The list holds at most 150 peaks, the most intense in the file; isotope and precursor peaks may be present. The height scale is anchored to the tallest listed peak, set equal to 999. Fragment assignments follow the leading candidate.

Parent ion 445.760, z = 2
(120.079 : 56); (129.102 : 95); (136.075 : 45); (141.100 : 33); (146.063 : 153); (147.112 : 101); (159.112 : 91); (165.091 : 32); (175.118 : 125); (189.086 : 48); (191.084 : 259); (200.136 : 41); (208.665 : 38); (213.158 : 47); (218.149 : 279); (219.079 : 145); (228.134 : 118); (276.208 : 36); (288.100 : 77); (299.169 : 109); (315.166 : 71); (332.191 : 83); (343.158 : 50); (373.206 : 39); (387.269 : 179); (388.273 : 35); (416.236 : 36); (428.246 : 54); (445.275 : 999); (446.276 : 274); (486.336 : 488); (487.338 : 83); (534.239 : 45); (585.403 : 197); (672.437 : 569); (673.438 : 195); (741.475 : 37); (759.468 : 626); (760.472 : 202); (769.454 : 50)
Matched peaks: y1 (175.118), y3 (387.269), y4 (486.336), y5 (585.403), y6 (672.437), y7 (759.468), b2 (219.079), b3-18 (288.100), a2 (191.084), int VI (213.158), int SSVV (373.206), y3 13C (388.273), y4 13C (487.338), y6 13C (673.438), y7 13C (760.472)
Match: MSSVVIVR [99%]
Chemical formula: C38H71N11O11S | Calculated mass: 889.5055 Da | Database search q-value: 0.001 | From protein: C3H1-type domain-containing protein (rbm-26, A0A2K5ATS7) | Precursor neutral mass: 889.505 Da | Stretches of unproven order: I6-V7

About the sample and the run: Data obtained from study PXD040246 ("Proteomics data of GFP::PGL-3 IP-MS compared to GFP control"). Organism of origin: Caenorhabditis elegans. Conditions of this sample: material: embryos; treatment: heat stress (26 °C); extract: GFP-Trap immunoprecipitation. Digestion: trypsin. Spectra were acquired by HCD fragmentation; the instrument was Orbitrap Exploris 480.